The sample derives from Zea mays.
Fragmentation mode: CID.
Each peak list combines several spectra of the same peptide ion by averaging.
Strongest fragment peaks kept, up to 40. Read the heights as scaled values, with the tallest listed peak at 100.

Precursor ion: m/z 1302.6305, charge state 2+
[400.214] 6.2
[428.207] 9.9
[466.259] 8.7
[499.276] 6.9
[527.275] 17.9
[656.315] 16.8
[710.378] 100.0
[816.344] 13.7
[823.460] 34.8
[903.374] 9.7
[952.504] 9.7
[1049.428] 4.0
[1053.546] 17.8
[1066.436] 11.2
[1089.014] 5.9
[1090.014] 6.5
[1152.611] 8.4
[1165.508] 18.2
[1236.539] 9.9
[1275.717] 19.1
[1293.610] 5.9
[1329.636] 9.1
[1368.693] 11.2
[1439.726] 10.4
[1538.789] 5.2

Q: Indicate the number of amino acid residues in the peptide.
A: Length: 24 residues.

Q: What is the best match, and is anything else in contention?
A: GEAGIVEC[Carbamidomethyl]SYVASEVTELPFFATK - 99%

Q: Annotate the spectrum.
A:
710.378 y6
823.460 y7
1165.508 b11
527.275 b6
1053.546 y9
656.315 b7
816.344 b8
1066.436 b10
1368.693 y12
1439.726 y13
428.207 b5
1236.539 b12
952.504 y8
903.374 b9
466.259 y4
1152.611 y10
499.276 a6
400.214 a5
1089.014 y19^2
1293.610 p-H2O^2
1538.789 y14